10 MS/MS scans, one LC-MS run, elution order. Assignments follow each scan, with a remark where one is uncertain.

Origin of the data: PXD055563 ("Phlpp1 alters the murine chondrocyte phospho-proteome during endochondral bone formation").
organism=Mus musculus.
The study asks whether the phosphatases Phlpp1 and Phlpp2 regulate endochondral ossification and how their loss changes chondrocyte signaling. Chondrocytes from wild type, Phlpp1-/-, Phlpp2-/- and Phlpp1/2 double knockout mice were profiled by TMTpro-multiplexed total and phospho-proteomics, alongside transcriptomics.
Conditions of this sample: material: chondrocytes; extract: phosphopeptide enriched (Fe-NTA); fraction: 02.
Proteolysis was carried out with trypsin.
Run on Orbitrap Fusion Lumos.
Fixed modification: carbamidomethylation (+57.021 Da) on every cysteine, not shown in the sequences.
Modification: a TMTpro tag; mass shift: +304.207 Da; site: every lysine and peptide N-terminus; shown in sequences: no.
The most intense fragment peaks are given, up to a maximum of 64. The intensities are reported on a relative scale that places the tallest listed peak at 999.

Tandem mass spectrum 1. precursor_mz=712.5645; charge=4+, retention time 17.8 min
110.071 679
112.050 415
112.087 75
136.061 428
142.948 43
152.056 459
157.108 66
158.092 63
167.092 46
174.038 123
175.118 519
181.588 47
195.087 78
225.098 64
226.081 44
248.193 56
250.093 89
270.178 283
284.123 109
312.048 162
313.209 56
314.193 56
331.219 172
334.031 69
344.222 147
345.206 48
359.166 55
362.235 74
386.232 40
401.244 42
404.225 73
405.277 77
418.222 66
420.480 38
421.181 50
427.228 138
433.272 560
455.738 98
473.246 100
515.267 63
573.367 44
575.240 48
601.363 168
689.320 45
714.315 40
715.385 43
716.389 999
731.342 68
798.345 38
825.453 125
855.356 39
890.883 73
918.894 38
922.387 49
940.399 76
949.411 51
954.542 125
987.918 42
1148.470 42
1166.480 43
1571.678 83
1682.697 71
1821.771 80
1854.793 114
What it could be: {"GAPADHGPEGSGGERHSDTDS(ph)DRR": "likely, 80%", "GAPADHGPEGSGGERHSDT(ph)DSDRR": "unlikely, 5%"}
Protein's organism: Mus musculus | Neutral mass: 2846.229 Da
Explained peaks for the first candidate: 110.071 H immonium, 112.087 R-NH3 immonium, 157.108 y1-H2O, 158.092 y1-NH3, 167.092 HG-CO internal, 175.118 y1, 195.087 HG internal, 225.098 HS internal, 284.123 PAD internal, 313.209 y2-H2O, 314.193 y2-NH3, 331.219 y2, 362.235 b1, 405.277 a2, 418.222 b6-H2O++, 421.181 PADH internal, 427.228 b6++, 433.272 b2, 455.738 b7++, 515.267 y4-H3PO4, 573.367 a4, 601.363 b4, 716.389 b5, 731.342 y6-H3PO4

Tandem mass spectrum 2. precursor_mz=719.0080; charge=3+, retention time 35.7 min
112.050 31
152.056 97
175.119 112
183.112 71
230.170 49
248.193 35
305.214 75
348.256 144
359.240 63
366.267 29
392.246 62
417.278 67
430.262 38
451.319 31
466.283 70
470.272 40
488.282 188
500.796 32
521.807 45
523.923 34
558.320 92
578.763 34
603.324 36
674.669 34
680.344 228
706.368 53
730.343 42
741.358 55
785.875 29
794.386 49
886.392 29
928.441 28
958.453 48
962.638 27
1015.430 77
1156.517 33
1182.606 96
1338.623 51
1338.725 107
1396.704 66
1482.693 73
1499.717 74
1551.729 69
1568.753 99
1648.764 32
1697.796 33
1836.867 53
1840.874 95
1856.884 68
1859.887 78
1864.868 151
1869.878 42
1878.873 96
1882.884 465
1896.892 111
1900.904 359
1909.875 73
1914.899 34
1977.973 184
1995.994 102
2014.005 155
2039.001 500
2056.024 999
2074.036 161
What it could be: {"SPS(ph)PGRREEDGDELAR": "probable, 90%"}
PTMs: phosphorylation on S3 | Formula: C78[13C]7H141N26[15N]2O35P | Theoretical neutral mass: 2154.0027 Da | Precursor error: -0.3 ppm | Protein's organism: Mus musculus | Neutral mass: 2154.002 Da
Explained peaks: 175.119 y1, 305.214 intact tag, 359.240 y3, 392.246 b1, 470.272 y4-H2O, 488.282 y4, 558.320 b3-H3PO4, 741.358 y13-H2O++, 886.392 y8-H2O, 1015.430 y9-H2O, 1482.693 y13-NH3, 1499.717 y13, 1568.753 y14-H3PO4, 1909.875 b14

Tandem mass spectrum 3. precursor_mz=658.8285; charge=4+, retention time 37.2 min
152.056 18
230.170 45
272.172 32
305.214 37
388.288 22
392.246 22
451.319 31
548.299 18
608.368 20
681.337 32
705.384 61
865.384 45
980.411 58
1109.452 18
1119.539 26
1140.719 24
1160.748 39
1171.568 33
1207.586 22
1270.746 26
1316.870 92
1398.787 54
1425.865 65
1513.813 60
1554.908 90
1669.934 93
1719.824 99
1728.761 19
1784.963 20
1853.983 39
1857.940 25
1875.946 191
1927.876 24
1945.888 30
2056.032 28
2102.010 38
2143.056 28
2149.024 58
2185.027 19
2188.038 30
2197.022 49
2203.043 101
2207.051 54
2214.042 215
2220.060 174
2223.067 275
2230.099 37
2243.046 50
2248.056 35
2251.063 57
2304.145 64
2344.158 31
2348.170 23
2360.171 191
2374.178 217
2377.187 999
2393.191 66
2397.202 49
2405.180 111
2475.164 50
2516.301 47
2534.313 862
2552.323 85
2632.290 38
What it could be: {"SSSDS(ph)DDEERKQEK": "probable, 90%"}
PTMs: phosphorylation on S5 | Formula: C86[13C]21H178N23[15N]6O44P | Theoretical neutral mass: 2631.2847 Da | Precursor error: +0.1 ppm | Protein's organism: Mus musculus | Neutral mass: 2631.285 Da
Explained peaks: 305.214 intact tag, 392.246 b1, 451.319 y1, 548.299 b3-H2O, 681.337 b4, 865.384 b6-H3PO4, 980.411 b7-H3PO4, 1109.452 b8-H3PO4, 1140.719 y4, 1425.865 y6, 1554.908 y7, 1669.934 y8, 1784.963 y9, 1853.983 y10-H3PO4, 2056.032 y12-H3PO4, 2143.056 y13-H3PO4, 2632.290 prec

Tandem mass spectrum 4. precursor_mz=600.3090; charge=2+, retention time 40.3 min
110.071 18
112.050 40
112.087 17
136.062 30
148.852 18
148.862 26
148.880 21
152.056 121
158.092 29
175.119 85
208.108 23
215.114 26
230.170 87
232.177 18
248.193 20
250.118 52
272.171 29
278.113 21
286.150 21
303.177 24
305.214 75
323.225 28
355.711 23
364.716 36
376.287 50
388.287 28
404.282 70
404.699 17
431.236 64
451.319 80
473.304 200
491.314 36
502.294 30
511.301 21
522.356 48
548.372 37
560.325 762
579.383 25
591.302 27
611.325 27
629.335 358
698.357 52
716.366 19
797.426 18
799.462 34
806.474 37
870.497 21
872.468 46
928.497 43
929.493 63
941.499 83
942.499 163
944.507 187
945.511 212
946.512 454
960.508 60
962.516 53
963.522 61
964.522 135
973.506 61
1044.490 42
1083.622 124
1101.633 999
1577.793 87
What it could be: {"VS(ph)PTGAAGR": "probable, 95%", "VSPT(ph)GAAGR": "unlikely, 5%"}
PTMs: phosphorylation on S2 | Formula: C41[13C]7H84N13[15N]2O18P | Theoretical neutral mass: 1198.6032 Da | Precursor error: +0.2 ppm | Protein's organism: Mus musculus | Neutral mass: 1198.603 Da
Explained peaks for the first candidate: 112.087 R-NH3 immonium, 158.092 y1-NH3, 175.119 y1, 215.114 y2-NH3, 286.150 y3-NH3, 303.177 y3, 305.214 intact tag, 376.287 a1, 404.282 b1, 431.236 y5, 473.304 b2-H3PO4, 591.302 prec-H2O++, 611.325 y7-H2O, 629.335 y7, 698.357 y8-H3PO4, 799.462 b6-H3PO4, 870.497 b7-H3PO4

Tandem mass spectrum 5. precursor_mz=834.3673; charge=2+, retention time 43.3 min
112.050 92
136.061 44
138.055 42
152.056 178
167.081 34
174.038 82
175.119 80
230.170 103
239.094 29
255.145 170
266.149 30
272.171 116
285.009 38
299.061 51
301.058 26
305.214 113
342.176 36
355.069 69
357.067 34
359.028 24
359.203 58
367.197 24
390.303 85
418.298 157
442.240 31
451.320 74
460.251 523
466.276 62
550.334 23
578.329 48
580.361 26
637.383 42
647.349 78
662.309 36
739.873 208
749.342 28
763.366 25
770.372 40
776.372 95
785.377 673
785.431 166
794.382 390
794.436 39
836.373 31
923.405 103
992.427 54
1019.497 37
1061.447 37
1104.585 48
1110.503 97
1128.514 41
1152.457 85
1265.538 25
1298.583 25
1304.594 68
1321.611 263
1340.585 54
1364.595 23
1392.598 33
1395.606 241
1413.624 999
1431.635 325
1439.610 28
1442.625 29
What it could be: {"LCS(ph)SSSSDTSPR": "confident, 98%"}
PTMs: phosphorylation on S3 | Formula: C56[13C]7H108N17[15N]2O29PS | Theoretical neutral mass: 1666.7194 Da | Precursor error: +0.4 ppm | Protein's organism: Mus musculus | Neutral mass: 1666.720 Da
Explained peaks: 175.119 y1, 255.145 y2-NH3, 272.171 y2, 305.214 intact tag, 342.176 y3-NH3, 359.203 y3, 390.303 a1, 418.298 b1, 442.240 y4-H2O, 460.251 y4, 550.334 a2, 578.329 b2, 647.349 b3-H3PO4, 662.309 y6, 749.342 y7, 785.377 prec-H3PO4++, 836.373 y8, 923.405 y9, 992.427 y10-H3PO4, 1110.503 b8-H3PO4, 1152.457 y11-H3PO4, 1298.583 b10-H3PO4

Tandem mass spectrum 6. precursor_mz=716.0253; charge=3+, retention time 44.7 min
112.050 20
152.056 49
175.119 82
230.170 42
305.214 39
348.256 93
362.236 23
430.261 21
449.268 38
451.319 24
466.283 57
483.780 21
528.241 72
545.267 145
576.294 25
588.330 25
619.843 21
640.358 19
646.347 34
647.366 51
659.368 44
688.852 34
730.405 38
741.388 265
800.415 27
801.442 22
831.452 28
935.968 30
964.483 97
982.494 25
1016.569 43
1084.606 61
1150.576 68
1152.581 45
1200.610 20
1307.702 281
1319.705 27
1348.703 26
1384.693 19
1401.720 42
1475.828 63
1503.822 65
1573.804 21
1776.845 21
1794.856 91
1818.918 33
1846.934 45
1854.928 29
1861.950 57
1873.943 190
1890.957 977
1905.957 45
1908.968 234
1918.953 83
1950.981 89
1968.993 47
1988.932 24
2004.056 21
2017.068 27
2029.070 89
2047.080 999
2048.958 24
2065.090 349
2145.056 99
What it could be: {"GSPTPSPRPGS(ph)PVPGSER": "confident, 99%"}
PTMs: phosphorylation on S11 | Formula: C82[13C]7H146N25[15N]2O32P | Theoretical neutral mass: 2145.0540 Da | Precursor error: +0.0 ppm | Protein's organism: Mus musculus | Neutral mass: 2145.054 Da
Explained peaks: 175.119 y1, 305.214 intact tag, 362.236 b1, 449.268 b2, 528.241 y5-NH3, 545.267 y5, 619.843 b10++, 647.366 b4, 741.388 y7, 800.415 y16-H3PO4++, 831.452 b6, 964.483 y10-H3PO4, 1084.606 b8, 1307.702 b11-H3PO4, 1401.720 y14-H3PO4, 1503.822 b13-H3PO4

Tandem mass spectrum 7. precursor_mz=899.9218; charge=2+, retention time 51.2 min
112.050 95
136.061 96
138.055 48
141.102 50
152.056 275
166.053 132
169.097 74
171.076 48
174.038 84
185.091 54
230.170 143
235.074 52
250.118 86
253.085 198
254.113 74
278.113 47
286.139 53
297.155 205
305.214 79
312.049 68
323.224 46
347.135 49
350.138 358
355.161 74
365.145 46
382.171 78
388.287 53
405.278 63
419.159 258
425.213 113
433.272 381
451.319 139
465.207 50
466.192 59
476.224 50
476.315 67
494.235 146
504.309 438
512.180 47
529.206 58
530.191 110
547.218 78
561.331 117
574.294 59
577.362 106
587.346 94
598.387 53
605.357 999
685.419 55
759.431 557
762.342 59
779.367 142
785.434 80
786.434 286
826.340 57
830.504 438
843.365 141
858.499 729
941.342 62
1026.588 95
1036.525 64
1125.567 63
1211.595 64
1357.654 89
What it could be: {"QATPGVPAQQS(ph)PSM(ox)": "confident, 99%"}
PTMs: phosphorylation on S11 and oxidation on M14 | Formula: C66[13C]7H121N18[15N]2O28PS | Theoretical neutral mass: 1797.8293 Da | Precursor error: -0.1 ppm | Protein's organism: Mus musculus | Neutral mass: 1797.829 Da
Explained peaks: 141.102 PA-CO internal, 166.053 y1, 169.097 PA internal, 185.091 PS internal, 235.074 y2-H2O, 253.085 y2, 286.139 y3-CH4SO, 297.155 PAQ internal, 305.214 intact tag, 350.138 y3, 405.278 a1, 419.159 y4-H3PO4, 425.213 PAQQ internal, 433.272 b1, 476.315 a2, 504.309 b2, 547.218 y5-H3PO4, 577.362 a3, 587.346 b3-H2O, 605.357 b3, 759.431 b5, 830.504 a6, 843.365 y8-H3PO4, 858.499 b6, 941.342 y8, 1026.588 b8

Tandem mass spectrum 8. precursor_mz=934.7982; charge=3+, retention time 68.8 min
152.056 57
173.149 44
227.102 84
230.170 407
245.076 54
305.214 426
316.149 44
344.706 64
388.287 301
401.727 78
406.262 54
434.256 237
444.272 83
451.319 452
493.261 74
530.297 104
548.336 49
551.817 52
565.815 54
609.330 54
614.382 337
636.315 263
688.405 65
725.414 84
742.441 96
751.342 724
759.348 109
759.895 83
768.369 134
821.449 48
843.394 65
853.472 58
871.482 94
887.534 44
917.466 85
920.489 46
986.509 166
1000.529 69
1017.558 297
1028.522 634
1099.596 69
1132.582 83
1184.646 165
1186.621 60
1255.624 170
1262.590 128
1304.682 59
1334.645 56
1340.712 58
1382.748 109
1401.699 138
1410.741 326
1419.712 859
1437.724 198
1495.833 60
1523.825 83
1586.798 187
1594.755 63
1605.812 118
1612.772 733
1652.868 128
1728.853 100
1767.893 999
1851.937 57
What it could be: {"RT(ph)GSNISGASSDVSLDEQYK": "possible, 55%", "RTGS(ph)NISGASSDVSLDEQYK": "possible, 40%"}
Protein's organism: Mus musculus | Neutral mass: 2801.373 Da
Explained peaks for the first candidate: 305.214 intact tag, 316.149 SLD internal, 344.706 b4-H3PO4++, 401.727 b5-H3PO4++, 451.319 y1, 530.297 b8-H3PO4++, 565.815 b9-H3PO4++, 609.330 b10-H3PO4++, 614.382 y2, 688.405 b4-H3PO4, 725.414 y3-NH3, 742.441 y3, 759.348 b12++, 759.895 b13-H3PO4++, 768.369 b4-H2O, 843.394 b14-H2O++, 853.472 y4-H2O, 871.482 y4, 917.466 b16-H3PO4++, 986.509 y5, 1099.596 y6, 1186.621 y7, 1304.682 b11-H3PO4, 1401.699 prec++, 1419.712 b12-H3PO4, 1605.812 b14-H3PO4

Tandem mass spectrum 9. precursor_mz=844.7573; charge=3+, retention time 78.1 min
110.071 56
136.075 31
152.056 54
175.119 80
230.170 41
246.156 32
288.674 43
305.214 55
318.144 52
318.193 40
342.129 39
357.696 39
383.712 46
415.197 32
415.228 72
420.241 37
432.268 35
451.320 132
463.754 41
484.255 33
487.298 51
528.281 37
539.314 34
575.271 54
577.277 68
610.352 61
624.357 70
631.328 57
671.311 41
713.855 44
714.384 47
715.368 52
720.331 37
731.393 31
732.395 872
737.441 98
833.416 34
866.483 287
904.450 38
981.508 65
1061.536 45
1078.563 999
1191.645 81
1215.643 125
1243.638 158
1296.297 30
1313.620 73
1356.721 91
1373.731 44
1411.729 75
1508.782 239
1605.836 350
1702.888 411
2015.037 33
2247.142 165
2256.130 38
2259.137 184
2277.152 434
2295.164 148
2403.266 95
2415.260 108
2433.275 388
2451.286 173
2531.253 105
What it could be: {"DRSS(ph)PPPGYIPDELHQIAR": "probable, 95%", "DRS(ph)SPPPGYIPDELHQIAR": "unlikely, 5%"}
PTMs: phosphorylation on S4 | Formula: C102[13C]7H172N29[15N]2O36P | Theoretical neutral mass: 2531.2494 Da | Precursor error: +0.2 ppm | Protein's organism: Mus musculus | Neutral mass: 2531.250 Da
Explained peaks for the first candidate: 110.071 H immonium, 136.075 Y immonium, 175.119 y1, 246.156 y2, 288.674 b2++, 305.214 intact tag, 318.144 PGY internal, 342.129 PDE internal, 415.197 PPGY internal, 415.228 b5-H3PO4++, 420.241 b1, 463.754 b6-H3PO4++, 487.298 y4, 528.281 PPGYI internal, 624.357 y5, 671.311 b9++, 720.331 PDELHQ internal, 732.395 b4-H3PO4, 737.441 y6, 866.483 y7, 981.508 y8, 1061.536 y9-NH3, 1078.563 y9, 1191.645 y10, 1243.638 b9-H3PO4, 1356.721 b10-H3PO4, 1411.729 y12, 1508.782 y13, 1605.836 y14, 1702.888 y15, 2015.037 y18-H3PO4

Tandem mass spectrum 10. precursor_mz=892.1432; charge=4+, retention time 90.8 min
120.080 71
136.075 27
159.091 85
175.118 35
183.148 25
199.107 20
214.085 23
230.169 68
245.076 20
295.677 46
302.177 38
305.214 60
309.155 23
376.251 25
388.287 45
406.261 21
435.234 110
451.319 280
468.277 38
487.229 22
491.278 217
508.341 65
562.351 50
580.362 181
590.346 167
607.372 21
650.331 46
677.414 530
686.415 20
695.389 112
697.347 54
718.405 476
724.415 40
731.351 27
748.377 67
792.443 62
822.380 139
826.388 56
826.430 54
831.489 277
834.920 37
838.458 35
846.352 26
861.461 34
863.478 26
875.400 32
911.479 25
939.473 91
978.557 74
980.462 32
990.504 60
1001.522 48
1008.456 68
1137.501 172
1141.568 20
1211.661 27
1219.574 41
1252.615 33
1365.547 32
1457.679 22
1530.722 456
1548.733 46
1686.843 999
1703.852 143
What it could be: {"ADVQLFM(ox)ADDAYS(ph)HHS(ph)GVDYADPEK": "possible, 50%", "ADVQLFM(ox)ADDAY(ph)SHHS(ph)GVDYADPEK": "unlikely, 20%", "ADVQLFM(ox)ADDAY(ph)S(ph)HHSGVDYADPEK": "unlikely, 20%"}
Neutral mass: 3564.544 Da
Explained peaks for the first candidate: 120.080 F immonium, 136.075 Y immonium, 305.214 intact tag, 376.251 b1, 451.319 y1, 491.278 b2, 562.351 a3, 580.362 y2, 590.346 b3, 677.414 y3, 718.405 b4, 792.443 y4, 831.489 b5, 863.478 y5, 978.557 b6, 1141.568 y7